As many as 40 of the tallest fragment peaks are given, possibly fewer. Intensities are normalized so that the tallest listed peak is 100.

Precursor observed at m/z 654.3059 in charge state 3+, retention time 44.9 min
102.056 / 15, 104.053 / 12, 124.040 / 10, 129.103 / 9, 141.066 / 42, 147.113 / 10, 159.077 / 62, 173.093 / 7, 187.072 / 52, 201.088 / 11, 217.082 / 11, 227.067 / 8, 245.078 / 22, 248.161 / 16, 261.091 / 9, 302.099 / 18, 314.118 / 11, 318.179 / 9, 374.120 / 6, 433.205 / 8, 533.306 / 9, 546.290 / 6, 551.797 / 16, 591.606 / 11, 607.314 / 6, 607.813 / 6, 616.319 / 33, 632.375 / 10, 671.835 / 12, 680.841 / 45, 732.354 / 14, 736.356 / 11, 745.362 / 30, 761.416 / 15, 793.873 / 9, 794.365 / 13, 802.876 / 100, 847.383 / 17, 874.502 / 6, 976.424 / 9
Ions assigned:
* 147.113 = y1 +K
* 248.161 = y2 +T
* 533.306 = y4 +RE
* 632.375 = y5 +V
* 761.416 = y6 +E
* 874.502 = y7 +L
* 551.797 = y9++ +NN
* 616.319 = y10++ +E
* 680.841 = y11++ +E
* 745.362 = y12++ +E
* 802.876 = y13++ +D
* 129.103 = y1-H2O
* 607.314 = y10-H2O++
* 671.835 = y11-H2O++
* 736.356 = y12-H2O++
* 793.873 = y13-H2O++
* 794.365 = y13-NH3++
* 159.077 = GE-CO internal
* 187.072 = GE internal
* 217.082 = ED-CO internal
* 227.067 = ED-H2O internal
* 245.078 = ED internal
* 302.099 = GED internal
* 374.120 = EDE internal
* 102.056 = imm E
* 607.813 = y10-H2O++ isotope
ID: (ac)-KGEDEEENNLEVRETK (fairly high)
Modifications: acetylation on the N-terminus
Elemental formula: C79H129N23O35
Theoretical neutral mass: 1959.9021 Da
Share of listed intensity explained: 76%
Residues the ladder does not order: K1-E3, R13-E14

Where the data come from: Species: Homo sapiens. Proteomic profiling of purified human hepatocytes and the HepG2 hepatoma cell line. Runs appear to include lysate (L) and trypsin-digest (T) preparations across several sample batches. The sample: method: Q Exactive, LC-MS/MS. Precursor fragmentation: HCD.